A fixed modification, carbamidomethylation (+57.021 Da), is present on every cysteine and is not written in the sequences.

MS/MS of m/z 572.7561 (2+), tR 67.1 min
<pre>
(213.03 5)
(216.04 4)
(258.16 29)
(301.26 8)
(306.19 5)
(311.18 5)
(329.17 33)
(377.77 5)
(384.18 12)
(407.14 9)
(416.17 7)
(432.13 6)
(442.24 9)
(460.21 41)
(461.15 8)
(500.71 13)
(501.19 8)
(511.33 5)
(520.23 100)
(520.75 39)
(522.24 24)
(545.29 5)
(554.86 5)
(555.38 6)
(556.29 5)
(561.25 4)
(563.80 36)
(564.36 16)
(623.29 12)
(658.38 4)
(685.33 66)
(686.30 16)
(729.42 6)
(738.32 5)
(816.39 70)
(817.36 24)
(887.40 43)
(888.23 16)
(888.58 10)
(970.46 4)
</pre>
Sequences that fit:
- SGLAMYDTMR 0.99
Theoretical neutral mass: 1143.5053 Da
Bond coverage: 8 of 9
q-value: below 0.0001
Source protein: ATP-dependent Clp protease proteolytic subunit (AB1Y20_017738, A0AB34JQA1)
Residues the ladder does not order: S1-G2
Matched peaks:
  520.23 y9-H2O++
  816.39 y6
  685.33 y5
  887.40 y7
  460.21 b5
  563.80 p-H2O++
  329.17 b4
  258.16 b3
  522.24 y4
  817.36 y6 iso1
  686.30 y5 iso1
  888.23 y7 iso1
  500.71 y8++
  623.29 b6
  442.24 b5-H2O
  407.14 y3
  301.26 a4
  461.15 b5 iso1
  306.19 y2
  738.32 b7
  311.18 b4-H2O
  970.46 b9

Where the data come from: The sample was obtained from Prymnesium parvum. Proteolysis was carried out with trypsin. Measured on Orbitrap Fusion (CID). Fragment masses are of low resolution, good to about 0.5 m/z.